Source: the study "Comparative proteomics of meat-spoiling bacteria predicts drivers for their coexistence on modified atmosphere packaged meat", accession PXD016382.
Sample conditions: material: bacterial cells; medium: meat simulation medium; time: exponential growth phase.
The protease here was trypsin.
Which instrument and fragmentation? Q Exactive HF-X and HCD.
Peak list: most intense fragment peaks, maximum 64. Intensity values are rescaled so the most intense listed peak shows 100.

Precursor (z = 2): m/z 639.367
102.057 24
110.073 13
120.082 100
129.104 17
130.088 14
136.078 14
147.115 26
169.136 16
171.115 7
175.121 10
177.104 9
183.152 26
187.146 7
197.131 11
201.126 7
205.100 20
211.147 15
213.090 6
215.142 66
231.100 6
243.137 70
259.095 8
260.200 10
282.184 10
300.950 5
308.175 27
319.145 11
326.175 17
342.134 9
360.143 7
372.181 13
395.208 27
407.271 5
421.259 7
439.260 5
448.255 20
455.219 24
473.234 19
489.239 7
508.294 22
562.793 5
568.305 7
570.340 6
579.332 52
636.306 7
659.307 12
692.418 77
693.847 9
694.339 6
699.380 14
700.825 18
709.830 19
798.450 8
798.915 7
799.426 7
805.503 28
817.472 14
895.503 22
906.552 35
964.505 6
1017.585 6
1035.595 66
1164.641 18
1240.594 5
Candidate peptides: {"IEETILAIGYR": "secure"}
Modifications: none
Elemental formula: C58H96N14O18
Share of listed intensity explained: 52%
Precursor neutral mass: 1276.719 Da
Identified fragments: 102.06: immonium E; 136.08: immonium Y; 171.12: int IG; 175.12: y1; 213.09: int ET-18; 215.14: a2; 231.10: int ET; 243.14: b2; 259.10: int EE; 342.13: int EET-18; 360.14: int EET; 372.18: b3; 395.21: y3; 455.22: b4-18; 473.23: b4; 508.29: y4; 568.31: b5-18; 579.33: y5; 692.42: y6; 805.50: y7; 906.55: y8; 1017.59: y9-18; 1035.60: y9; 1164.64: y10